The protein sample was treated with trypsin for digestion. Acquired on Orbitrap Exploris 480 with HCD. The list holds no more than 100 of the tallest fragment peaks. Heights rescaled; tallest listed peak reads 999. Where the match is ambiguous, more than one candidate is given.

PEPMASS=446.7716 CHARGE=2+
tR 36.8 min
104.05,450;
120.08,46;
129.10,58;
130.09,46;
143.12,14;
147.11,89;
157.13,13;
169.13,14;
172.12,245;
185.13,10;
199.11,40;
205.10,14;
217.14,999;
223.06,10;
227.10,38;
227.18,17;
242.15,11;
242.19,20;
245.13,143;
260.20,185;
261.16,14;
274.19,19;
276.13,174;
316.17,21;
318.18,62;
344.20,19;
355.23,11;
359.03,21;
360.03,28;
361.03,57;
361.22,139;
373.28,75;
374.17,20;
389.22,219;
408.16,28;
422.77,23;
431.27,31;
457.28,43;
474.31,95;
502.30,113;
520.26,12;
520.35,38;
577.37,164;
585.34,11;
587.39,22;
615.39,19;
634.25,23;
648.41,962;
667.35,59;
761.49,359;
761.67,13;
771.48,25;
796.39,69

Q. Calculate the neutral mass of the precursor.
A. 891.529 Da, obtained as 2 × (m/z − 1.00728).

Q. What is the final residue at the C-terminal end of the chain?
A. It is lysine (K).

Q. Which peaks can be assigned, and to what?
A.
immonium M 104.05
immonium F 120.08
y1-H2O 129.10
y1-NH3 130.09
y1 147.11
internal LA-CO 157.13
internal LA 185.13
internal GF 205.10
a2 217.14
internal LL 227.18
internal LAG 242.15
y2-H2O 242.19
b2 245.13
y2 260.20
internal FL 261.16
internal AGF 276.13
b3 316.17
internal GFL 318.18
y3 373.28
internal LAGF 389.22
internal GFLL 431.27
b5 520.26
y4 520.35
y5 577.37
y6 648.41
y7 761.49

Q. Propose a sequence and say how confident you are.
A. MLAGFLLK
P(correct): 0.99

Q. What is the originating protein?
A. DUF4301 domain-containing protein (Celly_1009, F0RE76, Cellulophaga lytica), residues 306 to 313.

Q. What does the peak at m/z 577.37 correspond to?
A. Assignment for m/z 577.37: y5, i.e. the last 5 residues (GFLLK), charge 1+.

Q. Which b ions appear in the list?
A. b2, b3 and b5.

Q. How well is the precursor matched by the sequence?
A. Computed m/z 446.7699, giving +3.9 ppm error.